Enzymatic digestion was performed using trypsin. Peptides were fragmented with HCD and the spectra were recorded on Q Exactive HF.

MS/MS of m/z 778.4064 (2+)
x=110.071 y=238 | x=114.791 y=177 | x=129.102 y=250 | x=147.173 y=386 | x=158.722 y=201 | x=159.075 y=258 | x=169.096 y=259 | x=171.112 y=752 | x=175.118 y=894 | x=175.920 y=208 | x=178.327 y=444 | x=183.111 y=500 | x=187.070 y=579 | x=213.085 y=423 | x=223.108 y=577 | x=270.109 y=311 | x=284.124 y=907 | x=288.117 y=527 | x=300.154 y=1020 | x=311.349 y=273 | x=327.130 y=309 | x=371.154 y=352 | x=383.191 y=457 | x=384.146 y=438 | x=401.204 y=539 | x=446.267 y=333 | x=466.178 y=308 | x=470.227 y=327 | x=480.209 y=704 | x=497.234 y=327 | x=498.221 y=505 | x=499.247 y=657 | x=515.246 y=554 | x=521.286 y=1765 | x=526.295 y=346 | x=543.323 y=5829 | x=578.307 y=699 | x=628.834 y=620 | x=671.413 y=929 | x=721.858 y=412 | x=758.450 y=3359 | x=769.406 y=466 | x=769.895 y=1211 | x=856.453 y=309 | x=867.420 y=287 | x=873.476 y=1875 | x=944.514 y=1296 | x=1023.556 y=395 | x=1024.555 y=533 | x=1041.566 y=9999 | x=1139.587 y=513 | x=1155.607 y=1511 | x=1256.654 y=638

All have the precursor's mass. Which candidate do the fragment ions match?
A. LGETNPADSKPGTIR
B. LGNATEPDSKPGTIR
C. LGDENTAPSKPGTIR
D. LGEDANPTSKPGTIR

A; LGETNPADSKPGTIR.

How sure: very high, 99%
Fragment matches: 175.12 (y1); 446.27 (y4); 543.32 (y5); 671.41 (y6); 758.45 (y7); 873.48 (y8); 944.51 (y9); 1041.57 (y10); 521.29 (y10 2+); 1155.61 (y11); 578.31 (y11 2+); 1256.65 (y12); 628.83 (y12 2+); 721.86 (y14 2+); 171.11 (b2); 300.15 (b3); 401.20 (b4); 515.25 (b5); 526.30 (y5-NH3); 856.45 (y8-NH3); 1023.56 (y10-H2O); 383.19 (b4-H2O); 497.23 (b5-H2O); 498.22 (b5-NH3); 769.41 (precursor-H2O 2+); 769.90 (precursor-NH3 2+); 159.08 (int GT); 169.10 (int PA); 187.07 (int GE); 270.11 (int GET-H2O); 284.12 (int PAD); 288.12 (int GET); 371.15 (int PADS); 499.25 (int PADSK)